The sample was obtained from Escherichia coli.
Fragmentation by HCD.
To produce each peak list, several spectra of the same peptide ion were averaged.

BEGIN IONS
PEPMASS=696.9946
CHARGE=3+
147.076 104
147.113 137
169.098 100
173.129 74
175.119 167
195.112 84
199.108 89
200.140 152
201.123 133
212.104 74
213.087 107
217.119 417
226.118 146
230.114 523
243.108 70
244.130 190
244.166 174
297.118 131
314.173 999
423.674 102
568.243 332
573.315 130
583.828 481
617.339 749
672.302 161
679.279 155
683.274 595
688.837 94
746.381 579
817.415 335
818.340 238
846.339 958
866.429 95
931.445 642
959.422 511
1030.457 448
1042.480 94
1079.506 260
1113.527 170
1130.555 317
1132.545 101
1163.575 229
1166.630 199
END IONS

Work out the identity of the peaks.
173.129  int(TV-CO)
175.119  y1
201.123  int(TV)
212.104  int(GAT-H2O)
230.114  int(GAT)
243.108  int(QN)
423.674  b7++
617.339  y6
672.302  b12++
683.274  b6
746.381  y7
817.415  y8
818.340  a7
846.339  b7
959.422  b8
1030.457  b9
1113.527  y11-NH3
1130.555  y11

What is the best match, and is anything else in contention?
E(pyro)DRDANYIAQNAEGATVNR
Estimated confidence: 99%
Runners-up: none close

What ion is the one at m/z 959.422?
The peak at m/z 959.422 comes from b8, that is, the first 8 residues (EDRDANYI), charge 1+.

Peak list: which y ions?
y1, y6, y7, y8 and y11.

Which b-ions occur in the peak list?
b6, b7, b8, b9 and b12.